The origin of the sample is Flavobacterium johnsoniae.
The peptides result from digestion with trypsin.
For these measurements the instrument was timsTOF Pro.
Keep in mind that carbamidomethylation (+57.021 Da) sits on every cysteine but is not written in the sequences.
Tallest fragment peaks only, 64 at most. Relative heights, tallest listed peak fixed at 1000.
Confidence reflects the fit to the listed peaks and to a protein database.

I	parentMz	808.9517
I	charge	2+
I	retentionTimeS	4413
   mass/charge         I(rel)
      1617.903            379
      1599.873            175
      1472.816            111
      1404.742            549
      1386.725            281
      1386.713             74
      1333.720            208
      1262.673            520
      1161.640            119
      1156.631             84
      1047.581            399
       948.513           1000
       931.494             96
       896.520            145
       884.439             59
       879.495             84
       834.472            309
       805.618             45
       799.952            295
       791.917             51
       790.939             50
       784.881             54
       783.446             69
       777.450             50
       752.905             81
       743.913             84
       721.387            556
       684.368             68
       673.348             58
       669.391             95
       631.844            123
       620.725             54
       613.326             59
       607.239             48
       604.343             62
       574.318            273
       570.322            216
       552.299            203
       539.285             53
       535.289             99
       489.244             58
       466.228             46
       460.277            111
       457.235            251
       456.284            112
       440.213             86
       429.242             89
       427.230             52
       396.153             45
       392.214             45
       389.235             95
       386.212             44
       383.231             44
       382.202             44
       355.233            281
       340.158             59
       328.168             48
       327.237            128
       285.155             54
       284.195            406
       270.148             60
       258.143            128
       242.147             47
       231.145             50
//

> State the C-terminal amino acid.
Lysine, symbol K.

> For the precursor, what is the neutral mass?
1615.889 Da, where the mass equals 2 times (m/z − 1.00728).

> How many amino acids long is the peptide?
15 residues long.

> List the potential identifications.
IVAATNVNLFNAIEK
ID confidence: 99%

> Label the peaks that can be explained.
y3+ 389.235
y4+ 460.277
y5+ 574.318
y6+ 721.387
y7+ 834.472
y8+ 948.513
y9+ 1047.581
y11+ 1262.673
y11++ 631.844
y12+ 1333.720
y13+ 1404.742
b3+ 284.195
b4+ 355.233
b5+ 456.284
b6+ 570.322
b7+ 669.391
b9+ 896.520
y2-H2O+ 258.143
y8-NH3+ 931.494
y13-H2O+ 1386.725
b9-NH3+ 879.495
a4+ 327.237
parent-H2O++ 799.952
internal NLFN 489.244

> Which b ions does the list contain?
b3, b4, b5, b6, b7 and b9.

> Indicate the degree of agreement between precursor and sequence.
Against the calculated m/z of 808.9540, the error is -2.8 ppm.

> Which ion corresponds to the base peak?
The identity of the m/z 948.513 peak is y8+: the last 8 residues (NLFNAIEK), charge 1+.